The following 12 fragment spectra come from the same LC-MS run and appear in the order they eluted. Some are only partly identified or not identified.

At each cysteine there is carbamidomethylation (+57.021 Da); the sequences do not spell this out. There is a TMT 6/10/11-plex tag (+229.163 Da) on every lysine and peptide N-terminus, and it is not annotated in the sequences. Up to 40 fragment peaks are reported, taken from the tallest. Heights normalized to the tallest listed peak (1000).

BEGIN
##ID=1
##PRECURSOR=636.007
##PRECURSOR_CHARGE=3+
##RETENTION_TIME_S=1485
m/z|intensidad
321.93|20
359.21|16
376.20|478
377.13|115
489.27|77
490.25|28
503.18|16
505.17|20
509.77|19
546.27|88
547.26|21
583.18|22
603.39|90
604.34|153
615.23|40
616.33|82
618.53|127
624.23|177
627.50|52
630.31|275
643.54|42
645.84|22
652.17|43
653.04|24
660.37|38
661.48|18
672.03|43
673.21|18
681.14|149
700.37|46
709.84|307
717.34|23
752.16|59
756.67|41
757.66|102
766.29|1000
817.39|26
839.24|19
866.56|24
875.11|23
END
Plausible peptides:
1) EGSIGGSGGSGGGGGGGLK [confident, 99%]
Explained intensity: 69%; Bond coverage: 9 of 18; Measured neutral mass: 1904.999 Da; Residues whose order the peaks leave open: E1-S3, G5-S7, G8-G13
Peak assignments:
766.29 b18²⁺
376.20 y1
630.31 precursor-H2O³⁺
624.23 b14²⁺
681.14 b16²⁺
377.13 y1 isotope
603.39 y4
546.27 y3
616.33 b4
489.27 y2
652.17 b15²⁺
660.37 y5
490.25 y2 isotope
817.39 b7
717.34 y6
645.84 y15²⁺
547.26 y3 isotope
661.48 y5 isotope
503.18 b3

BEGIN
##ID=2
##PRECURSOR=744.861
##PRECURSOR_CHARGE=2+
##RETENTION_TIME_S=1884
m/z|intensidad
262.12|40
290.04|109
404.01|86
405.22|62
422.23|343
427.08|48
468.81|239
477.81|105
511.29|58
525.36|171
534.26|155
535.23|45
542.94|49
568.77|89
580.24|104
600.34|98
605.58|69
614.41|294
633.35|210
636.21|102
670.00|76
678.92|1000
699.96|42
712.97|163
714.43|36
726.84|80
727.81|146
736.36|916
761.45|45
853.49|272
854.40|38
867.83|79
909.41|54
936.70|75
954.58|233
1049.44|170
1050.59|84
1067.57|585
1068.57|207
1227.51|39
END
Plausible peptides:
1) VNHCLTICEN [confident, 99%]
Explained intensity: 56%; Bond coverage: 6 of 9; Measured neutral mass: 1487.707 Da; Residues whose order the peaks leave open: V1-H3, C4-L5
Peak assignments:
678.92 b9²⁺
1067.57 b7
422.23 y3
614.41 b8²⁺
853.49 b5
954.58 b6
1068.57 b7 isotope
1049.44 b7-H2O
534.26 b7²⁺
477.81 b6²⁺
580.24 b3
636.21 y5
404.01 y3-H2O
909.41 y7
262.12 y2
1227.51 b8
854.40 b5 isotope

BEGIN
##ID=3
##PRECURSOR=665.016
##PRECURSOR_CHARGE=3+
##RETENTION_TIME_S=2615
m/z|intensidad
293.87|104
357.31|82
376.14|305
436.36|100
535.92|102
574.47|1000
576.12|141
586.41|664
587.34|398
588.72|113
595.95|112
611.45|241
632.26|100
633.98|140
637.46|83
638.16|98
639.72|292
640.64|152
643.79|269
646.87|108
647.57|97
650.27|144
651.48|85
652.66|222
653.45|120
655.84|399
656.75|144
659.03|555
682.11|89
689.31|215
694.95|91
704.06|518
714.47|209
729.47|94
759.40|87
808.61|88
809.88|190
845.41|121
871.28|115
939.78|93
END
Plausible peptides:
1) QQDGAAAM(+15.99)EMQPLK via the M+1 peak [probable, 85%]
Explained intensity: 45%; Bond coverage: 6 of 13; Measured neutral mass: 1992.026 Da (M+1 peak); Residues whose order the peaks leave open: Q1-A5, M8-E9, P12-L13
Peak assignments:
574.47 b9²⁺
586.41 y3
704.06 b11²⁺
376.14 y1
639.72 b10²⁺
714.47 y4
845.41 y5
871.28 b7
293.87 y3²⁺
436.36 b7²⁺
632.26 y9²⁺
729.47 b5
694.95 b11-H2O²⁺

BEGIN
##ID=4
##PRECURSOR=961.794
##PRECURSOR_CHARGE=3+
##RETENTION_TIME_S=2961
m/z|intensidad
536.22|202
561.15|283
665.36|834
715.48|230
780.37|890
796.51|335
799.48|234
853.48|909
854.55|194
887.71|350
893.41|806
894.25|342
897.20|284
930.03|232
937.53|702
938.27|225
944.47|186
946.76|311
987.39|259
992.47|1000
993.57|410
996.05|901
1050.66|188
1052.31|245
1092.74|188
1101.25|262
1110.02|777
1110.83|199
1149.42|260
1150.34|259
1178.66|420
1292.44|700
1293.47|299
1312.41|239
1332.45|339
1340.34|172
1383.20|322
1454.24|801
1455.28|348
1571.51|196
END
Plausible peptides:
1) ESN(+0.98)SNQCVYAAHNSVVIDECK [possible, 60%]
2) ESNSN(+0.98)QCVYAAHNSVVIDECK [unlikely, 25%]
3) ESNSNQ(+0.98)CVYAAHNSVVIDECK [unlikely, 10%]
Too few site-determining ions to place the modification firmly.
Measured neutral mass: 2882.360 Da
Peak assignments, assuming the first:
992.47 y6
853.48 b13²⁺
996.05 b16²⁺
780.37 y4
665.36 y3
893.41 y5
1110.02 b18²⁺
937.53 b15-H2O²⁺
1292.44 y9
1178.66 y8
993.57 y6 isotope
894.25 y5 isotope
796.51 b12²⁺
946.76 b15²⁺
1293.47 y9 isotope
897.20 b14²⁺
561.15 b3
1149.42 b8
987.39 b16-NH3²⁺ or b16-H2O²⁺
1052.31 b17²⁺ or y16-H2O²⁺
1312.41 b9
715.48 y10²⁺
536.22 y2
1571.51 y12

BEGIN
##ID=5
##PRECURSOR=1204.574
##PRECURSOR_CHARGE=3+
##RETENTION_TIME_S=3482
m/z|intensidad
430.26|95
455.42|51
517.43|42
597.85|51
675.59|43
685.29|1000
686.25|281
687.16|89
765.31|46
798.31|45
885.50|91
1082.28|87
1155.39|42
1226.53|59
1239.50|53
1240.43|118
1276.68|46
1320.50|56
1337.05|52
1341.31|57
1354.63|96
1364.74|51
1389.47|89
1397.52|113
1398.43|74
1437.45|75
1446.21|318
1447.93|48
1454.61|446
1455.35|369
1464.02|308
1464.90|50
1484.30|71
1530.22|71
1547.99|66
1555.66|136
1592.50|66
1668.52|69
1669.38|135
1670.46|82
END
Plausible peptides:
1) GPAAAPASASASASASALSGGSSSSCSSSSSLPASPASR via the M+1 peak [probable, 90%]
Explained intensity: 56%; Bond coverage: 10 of 38; Protein: Coiled-coil domain-containing protein 177 (Ccdc177, Q3UHB8); Species: Mus musculus; Measured neutral mass: 3610.700 Da (M+1 peak); Residues whose order the peaks leave open: G1-A7, S8-A13, S14-A15, S16-A17, L18-S28, P33-A34, P36-R39
Peak assignments:
685.29 y7
1454.61 b32-H2O²⁺
1464.02 b32²⁺
686.25 y7 isotope
1555.66 b17
1397.52 b15
1354.63 b30-H2O²⁺
430.26 y4
885.50 y9
1398.43 b15 isotope
1547.99 b34²⁺
1239.50 b13
1276.68 b28²⁺
765.31 b7
798.31 y8

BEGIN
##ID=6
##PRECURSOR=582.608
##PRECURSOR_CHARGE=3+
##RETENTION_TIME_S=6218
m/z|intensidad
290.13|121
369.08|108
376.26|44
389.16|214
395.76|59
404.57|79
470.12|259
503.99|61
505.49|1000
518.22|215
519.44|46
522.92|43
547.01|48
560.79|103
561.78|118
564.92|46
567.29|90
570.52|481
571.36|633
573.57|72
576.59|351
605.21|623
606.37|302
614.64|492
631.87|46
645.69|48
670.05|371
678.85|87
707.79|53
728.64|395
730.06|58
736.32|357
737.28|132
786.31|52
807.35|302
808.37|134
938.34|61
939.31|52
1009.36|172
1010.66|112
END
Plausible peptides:
1) DFLSDMAMSEVDR via the M+1 peak [confident, 99%]
Explained intensity: 77%; Bond coverage: 6 of 12; Measured neutral mass: 1744.802 Da (M+1 peak); Residues whose order the peaks leave open: D1-A7
Peak assignments:
505.49 b7²⁺
605.21 y5
614.64 b9²⁺
570.52 y10²⁺ or b8²⁺
728.64 b11²⁺
670.05 b10-H2O²⁺
736.32 y6
576.59 precursor-H2O³⁺
606.37 y5 isotope
807.35 y7 or b5
470.12 y8²⁺ or b6²⁺
518.22 y4
389.16 y3
1009.36 b7
737.28 y6 isotope
290.13 y2
561.78 b8-H2O²⁺ or y10-H2O²⁺
369.08 y6²⁺
678.85 b10²⁺
786.31 b12²⁺

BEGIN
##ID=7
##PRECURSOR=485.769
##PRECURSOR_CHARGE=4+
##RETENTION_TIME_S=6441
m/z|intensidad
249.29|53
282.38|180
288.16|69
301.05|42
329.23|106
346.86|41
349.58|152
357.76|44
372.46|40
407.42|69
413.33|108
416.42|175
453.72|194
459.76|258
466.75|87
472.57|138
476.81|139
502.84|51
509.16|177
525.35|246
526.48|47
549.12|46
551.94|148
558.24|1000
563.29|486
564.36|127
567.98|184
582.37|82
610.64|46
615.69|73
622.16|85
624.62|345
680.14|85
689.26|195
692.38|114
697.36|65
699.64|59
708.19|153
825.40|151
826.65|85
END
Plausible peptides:
1) VPVGDQPPDIEFQIR via the M+1 peak [confident, 99%]
Explained intensity: 61%; Bond coverage: 10 of 14; Measured neutral mass: 1939.047 Da (M+1 peak); Residues whose order the peaks leave open: P2-V3, P8-D9, F12-Q13, I14-R15
Peak assignments:
558.24 y9²⁺
563.29 y4
624.62 b10²⁺
525.35 b3
567.98 b9²⁺
282.38 y4²⁺
509.16 y8²⁺
708.19 y12²⁺
825.40 b6
692.38 y5
329.23 b1
622.16 y10²⁺
826.65 b13²⁺
582.37 b4
288.16 y2
697.36 b5
526.48 b3 isotope
346.86 y5²⁺

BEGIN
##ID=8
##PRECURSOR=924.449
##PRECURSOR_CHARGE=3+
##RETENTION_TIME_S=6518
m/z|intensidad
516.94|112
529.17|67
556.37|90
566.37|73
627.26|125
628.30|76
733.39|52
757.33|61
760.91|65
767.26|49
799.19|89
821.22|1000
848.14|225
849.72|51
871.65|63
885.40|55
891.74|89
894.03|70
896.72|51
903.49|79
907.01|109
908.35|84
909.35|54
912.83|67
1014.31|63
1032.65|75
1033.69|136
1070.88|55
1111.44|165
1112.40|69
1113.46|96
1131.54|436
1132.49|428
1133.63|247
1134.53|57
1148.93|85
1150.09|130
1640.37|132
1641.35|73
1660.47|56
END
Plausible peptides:
1) YPDQWIVPGGGMEPEEEPGGAAVR via the M+1 peak [possible, 45%]
Measured neutral mass: 2770.325 Da (M+1 peak)
Peak assignments:
821.22 b13-H2O²⁺
1131.54 b7
1111.44 y11
627.26 y7
516.94 b6²⁺
1113.46 b7-H2O
556.37 y11²⁺
1032.65 b6
1112.40 y11 isotope
885.40 y9
733.39 b4

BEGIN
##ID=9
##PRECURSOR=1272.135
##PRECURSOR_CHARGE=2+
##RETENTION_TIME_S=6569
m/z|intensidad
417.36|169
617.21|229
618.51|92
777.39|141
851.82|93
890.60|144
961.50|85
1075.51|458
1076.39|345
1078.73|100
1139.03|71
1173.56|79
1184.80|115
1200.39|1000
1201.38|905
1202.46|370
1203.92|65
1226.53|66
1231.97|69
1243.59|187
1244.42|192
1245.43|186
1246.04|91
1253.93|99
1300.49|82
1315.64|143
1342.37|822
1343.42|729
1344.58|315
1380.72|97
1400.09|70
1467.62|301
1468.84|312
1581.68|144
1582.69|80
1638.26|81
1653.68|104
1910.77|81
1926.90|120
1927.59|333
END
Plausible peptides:
1) GSAGDCLANPAVPWSQGIDIER via the M+1 peak [probable, 85%]
Explained intensity: 63%; Bond coverage: 7 of 21; Measured neutral mass: 2542.255 Da (M+1 peak); Residues whose order the peaks leave open: G1-D5, P10-A11, P13-R22
Peak assignments:
1200.39 y10
1201.38 y10 isotope
1342.37 b12
1343.42 b12 isotope
1075.51 b9
1076.39 b9 isotope
1467.62 y13
617.21 b5
1243.59 b11
417.36 y3 or a3
890.60 b7
1581.68 y14
777.39 b6
961.50 b8
1582.69 y14 isotope
1226.53 b11-NH3

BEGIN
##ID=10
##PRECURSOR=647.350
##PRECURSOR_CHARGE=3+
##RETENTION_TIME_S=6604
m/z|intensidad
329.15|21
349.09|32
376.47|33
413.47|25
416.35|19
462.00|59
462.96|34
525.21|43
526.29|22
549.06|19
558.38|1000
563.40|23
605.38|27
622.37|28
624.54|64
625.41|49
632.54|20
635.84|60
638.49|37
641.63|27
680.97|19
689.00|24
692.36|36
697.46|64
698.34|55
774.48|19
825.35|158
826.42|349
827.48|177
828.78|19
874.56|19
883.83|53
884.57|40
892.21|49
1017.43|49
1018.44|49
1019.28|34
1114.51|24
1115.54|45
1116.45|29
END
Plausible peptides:
1) VPVGDQ(+0.98)PPDIEFQIR [unlikely, 15%]
2) VPVGDQPPDIEFQ(+0.98)IR [unlikely, 10%]
Too few site-determining ions to place the modification firmly.
Measured neutral mass: 1939.028 Da
Peak assignments, assuming the first:
826.42 b6
827.48 b6 isotope
697.46 b5
1017.43 y8
525.21 b3
692.36 y5
622.37 y10²⁺
1114.51 y9
563.40 y4
329.15 b1

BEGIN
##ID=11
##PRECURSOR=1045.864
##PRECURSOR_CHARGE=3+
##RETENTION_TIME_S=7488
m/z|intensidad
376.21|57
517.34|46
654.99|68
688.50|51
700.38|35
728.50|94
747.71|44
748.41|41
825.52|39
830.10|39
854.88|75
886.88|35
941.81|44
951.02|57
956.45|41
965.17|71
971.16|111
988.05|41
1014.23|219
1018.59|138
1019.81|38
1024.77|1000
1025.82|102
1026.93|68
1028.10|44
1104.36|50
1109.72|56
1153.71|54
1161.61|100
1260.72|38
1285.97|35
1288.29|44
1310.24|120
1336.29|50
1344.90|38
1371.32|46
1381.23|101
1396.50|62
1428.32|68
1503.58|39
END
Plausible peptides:
1) DGDVTITN(+0.98)DGATILSM(+15.99)MDVDHQIAK [unlikely, 30%]
2) DGDVTITNDGATILSM(+15.99)MDVDHQIAK via the M+1 peak [unlikely, 20%]
Measured neutral mass: 3134.570 Da
Peak assignments, assuming the first:
1018.59 a8
1310.24 y22²⁺
1161.61 b9
1396.50 y24²⁺
376.21 y1
1153.71 y19²⁺
688.50 y4
1336.29 b23-H2O²⁺
517.34 b3
988.05 y16²⁺
825.52 y5
1260.72 y21²⁺

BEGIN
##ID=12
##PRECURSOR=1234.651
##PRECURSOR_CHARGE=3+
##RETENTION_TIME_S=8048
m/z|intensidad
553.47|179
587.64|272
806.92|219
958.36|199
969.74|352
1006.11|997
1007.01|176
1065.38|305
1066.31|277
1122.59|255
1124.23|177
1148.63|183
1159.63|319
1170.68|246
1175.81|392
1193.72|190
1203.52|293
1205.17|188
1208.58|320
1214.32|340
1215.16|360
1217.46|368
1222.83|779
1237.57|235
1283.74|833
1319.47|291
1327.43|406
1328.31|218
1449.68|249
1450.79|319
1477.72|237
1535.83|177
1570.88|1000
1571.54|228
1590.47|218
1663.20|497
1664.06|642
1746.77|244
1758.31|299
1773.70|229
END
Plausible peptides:
1) FGQAATMEGIGAIGGTPPAFNRPAPGAEFAPNK via the M+1 peak [unlikely, 35%]
2) FGEAATMEGIGAIGGTPPAFNRPAPGAEFAPNK [unlikely, 15%]
3) FGQAATMEGIGAIGGTPPAFN(+0.98)RPAPGAEFAPNK [unlikely, 15%]
Measured neutral mass: 3700.931 Da (M+1 peak)
Peak assignments, assuming the first:
1663.20 y32²⁺ or b32²⁺
1327.43 y11
1159.63 y9
1065.38 b8
587.64 y3
1122.59 b9
1328.31 y11 isotope
1205.17 y22²⁺

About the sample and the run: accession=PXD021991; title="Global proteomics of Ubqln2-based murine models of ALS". Species listed for the study: Homo sapiens and Mus musculus. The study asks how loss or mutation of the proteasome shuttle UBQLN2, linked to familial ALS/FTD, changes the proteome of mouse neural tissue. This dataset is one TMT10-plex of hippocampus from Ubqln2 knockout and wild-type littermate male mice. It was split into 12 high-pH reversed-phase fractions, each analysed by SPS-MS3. The protease used was trypsin. Fragmented using CID. Low-resolution MS/MS; allow 0.5 m/z on fragment masses.